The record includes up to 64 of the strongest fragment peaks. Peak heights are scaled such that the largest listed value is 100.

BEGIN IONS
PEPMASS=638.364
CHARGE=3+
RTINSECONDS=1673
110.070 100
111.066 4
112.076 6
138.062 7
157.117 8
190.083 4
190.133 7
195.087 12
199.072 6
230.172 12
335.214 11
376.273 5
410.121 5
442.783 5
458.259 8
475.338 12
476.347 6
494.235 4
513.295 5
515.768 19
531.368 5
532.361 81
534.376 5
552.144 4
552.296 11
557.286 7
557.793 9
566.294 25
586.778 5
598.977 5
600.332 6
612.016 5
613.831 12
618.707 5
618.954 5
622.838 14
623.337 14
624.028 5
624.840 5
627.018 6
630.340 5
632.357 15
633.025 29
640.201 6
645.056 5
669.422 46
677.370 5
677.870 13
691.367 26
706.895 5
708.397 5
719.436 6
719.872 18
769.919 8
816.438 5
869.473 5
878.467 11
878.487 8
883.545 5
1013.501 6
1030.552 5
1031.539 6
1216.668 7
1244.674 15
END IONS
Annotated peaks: y1 (376.273), y2 (475.338), y3 (532.361), y4 (669.422), y4++ (335.214), y6 (883.545), y11++ (706.895), b3 (630.340), b5 (816.438), b6++ (458.259), b7 (1030.552), b7++ (515.768), b8++ (566.294), b9 (1244.674), b9++ (622.838), b10++ (691.367), b11++ (719.872), b7-NH3 (1013.501), b8-H2O++ (557.286), b8-NH3++ (557.793), b9-H2O++ (613.831), a9 (1216.668), precursor-H2O+++ (632.357), internal-HG (195.087), Imm-H (110.070), b9++ isotope (623.337)
Peptide candidates:
- (tmt)-RDESVVDTLHGVK(tmt) (99%)
Modifications: a TMT 6/10/11-plex tag on the N-terminus and a TMT 6/10/11-plex tag on K13
Theoretical neutral mass: 1912.0784 Da
Explained intensity: 65%
Bond coverage: 10 of 12
Observed mass: 1912.070 Da
Order not fixed by the main ion series: R1-D2, S4-V5

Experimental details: The sample: organism: Haematococcus pluvialis; material: extracellular vesicles from culture medium; treatment: high light (350 µmol/m2/s) and sodium acetate (45 mM) stress; extract: exosome protein extraction kit, tryptic peptides; method: TMT labelling, HPLC fractionation, LC-MS/MS. Proteolysis was carried out with trypsin.